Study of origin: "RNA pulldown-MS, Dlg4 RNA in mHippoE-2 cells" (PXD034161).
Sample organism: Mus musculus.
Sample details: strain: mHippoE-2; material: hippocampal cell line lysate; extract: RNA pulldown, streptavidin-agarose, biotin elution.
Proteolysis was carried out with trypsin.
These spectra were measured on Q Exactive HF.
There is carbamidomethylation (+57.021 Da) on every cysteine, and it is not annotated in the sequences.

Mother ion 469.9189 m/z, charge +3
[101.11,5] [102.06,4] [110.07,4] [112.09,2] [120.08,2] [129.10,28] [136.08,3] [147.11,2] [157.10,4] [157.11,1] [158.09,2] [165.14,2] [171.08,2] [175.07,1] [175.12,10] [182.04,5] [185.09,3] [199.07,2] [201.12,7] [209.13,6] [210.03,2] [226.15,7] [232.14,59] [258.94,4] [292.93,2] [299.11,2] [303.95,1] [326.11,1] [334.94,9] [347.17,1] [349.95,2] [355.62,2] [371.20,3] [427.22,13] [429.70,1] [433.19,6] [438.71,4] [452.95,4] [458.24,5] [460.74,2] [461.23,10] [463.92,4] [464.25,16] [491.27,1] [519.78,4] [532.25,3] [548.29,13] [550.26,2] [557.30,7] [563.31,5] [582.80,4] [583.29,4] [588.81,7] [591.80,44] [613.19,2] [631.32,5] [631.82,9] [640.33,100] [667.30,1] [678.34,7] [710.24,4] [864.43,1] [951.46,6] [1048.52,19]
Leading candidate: KPSGGPGNRPLDGR, probability 99%
Modifications: none
Chemical formula: C58H98N22O19
Explained intensity: 66%
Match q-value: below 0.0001
Stretches of unproven order: P6-R9, P10-L11
Assignments: 175.12 -> y1, 232.14 -> y2, 347.17 -> y3, 557.30 -> y5, 491.27 -> y9++, 519.78 -> y10++, 548.29 -> y11++, 591.80 -> y12++, 640.33 -> y13++, 427.22 -> y13+++, 226.15 -> b2, 157.10 -> b3++, 588.81 -> b12++, 157.11 -> y1-H2O, 158.09 -> y1-NH3, 582.80 -> y12-H2O++, 583.29 -> y12-NH3++, 631.32 -> y13-H2O++, 631.82 -> y13-NH3++, 209.13 -> b2-NH3, 101.11 -> a1, 463.92 -> prec-H2O+++, 464.25 -> prec-NH3+++, 185.09 -> internal PS, 112.09 -> Imm-R-NH3